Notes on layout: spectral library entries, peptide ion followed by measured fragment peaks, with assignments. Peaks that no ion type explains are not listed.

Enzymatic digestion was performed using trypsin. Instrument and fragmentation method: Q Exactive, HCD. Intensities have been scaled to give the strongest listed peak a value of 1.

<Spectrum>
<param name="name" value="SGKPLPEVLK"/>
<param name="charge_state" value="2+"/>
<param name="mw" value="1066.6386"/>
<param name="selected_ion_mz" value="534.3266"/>
<mz>101.107 129.102 130.086 147.113 260.197 273.156 326.170 359.263 437.240 439.257 483.293 536.308 585.362 649.391 698.445 709.383 795.500</mz>
<intensity>0.022 1.000 0.070 0.188 0.051 0.038 0.128 0.033 0.042 0.045 0.027 0.076 0.278 0.058 0.033 0.038 0.489</intensity>
<ion>"Imm-K" "y1-H2O" "y1-NH3" "y1" "y2" "b3" "internal PEV" "y3" "internal PLPE" "internal LPEV" "b5" "internal PLPEV" "y5" "internal PLPEVL" "y6" "b7" "y7"</ion>
</Spectrum>
Estimated probability: 0.99

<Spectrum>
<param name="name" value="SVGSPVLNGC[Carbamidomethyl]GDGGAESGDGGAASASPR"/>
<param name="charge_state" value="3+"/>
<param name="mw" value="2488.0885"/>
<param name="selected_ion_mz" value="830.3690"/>
<mz>159.113 169.134 175.120 186.088 187.108 197.129 272.172 342.174 359.203 430.241 517.273 527.283 588.309 622.354 659.341 716.369 773.393 888.412 945.442 1032.478 1143.492 1161.518</mz>
<intensity>0.322 0.145 0.146 0.137 0.360 0.216 0.395 0.137 0.289 0.273 0.727 0.141 0.786 0.163 0.476 0.420 1.000 0.488 0.767 0.703 0.255 0.240</intensity>
<ion>"a2" "internal PV-CO" "y1" "internal GGA" "b2" "internal PV" "y2" "y3-NH3" "y3" "y4" "y5" "b6" "y6" "b7-H2O" "y7" "y8" "y9" "y10" "y11" "y12" "b12" "y13"</ion>
</Spectrum>
Estimated probability: 0.99